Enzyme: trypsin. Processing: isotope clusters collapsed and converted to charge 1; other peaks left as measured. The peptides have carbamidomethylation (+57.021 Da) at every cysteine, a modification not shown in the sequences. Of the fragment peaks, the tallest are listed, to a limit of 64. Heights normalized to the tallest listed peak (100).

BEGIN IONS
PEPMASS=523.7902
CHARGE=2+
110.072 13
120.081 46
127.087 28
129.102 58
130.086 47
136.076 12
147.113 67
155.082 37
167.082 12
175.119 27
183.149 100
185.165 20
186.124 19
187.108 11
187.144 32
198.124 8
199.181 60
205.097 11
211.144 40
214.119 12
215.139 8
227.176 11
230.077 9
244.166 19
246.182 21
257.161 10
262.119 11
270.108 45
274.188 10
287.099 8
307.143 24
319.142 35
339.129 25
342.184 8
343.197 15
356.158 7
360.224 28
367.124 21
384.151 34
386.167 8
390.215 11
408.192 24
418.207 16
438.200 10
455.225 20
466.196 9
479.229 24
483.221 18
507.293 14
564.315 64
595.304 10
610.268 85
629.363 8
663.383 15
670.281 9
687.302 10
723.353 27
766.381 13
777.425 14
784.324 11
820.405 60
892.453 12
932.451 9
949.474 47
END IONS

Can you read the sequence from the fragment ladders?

Converting the precursor at m/z 523.7902 (2+) to neutral mass gives 1045.566 Da.

Reading from the C-terminal end, the y series starts at water plus a proton (19.018):
y1 147.113: +128.095 = K
y2 307.143: +160.030 = C(+57.02)
y3 408.192: +101.049 = T
y4 479.229: +71.037 = A
y5 610.268: +131.039 = M
y6 723.353: +113.085 = L/I
y7 820.405: +97.052 = P
Mass difference, last y ion to MH+: 226.17 = perhaps L/I + L/I

What the steps support is [226.17 Da]PLMATCK; they leave the rest open. L = Leu or Ile.

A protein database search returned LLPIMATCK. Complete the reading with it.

226.17 = LL (calculated 226.168)
Peptide mass: 1045.566 Da (calculated).

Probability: 99%
Explained peaks: y1 at 147.113; y2 at 307.143; y3 at 408.192; y4 at 479.229; y5 at 610.268; y6 at 723.353; y7 at 820.405; b2 at 227.176; y1-H2O at 129.102; y1-NH3 at 130.086; a2 at 199.181; int. PIM at 342.184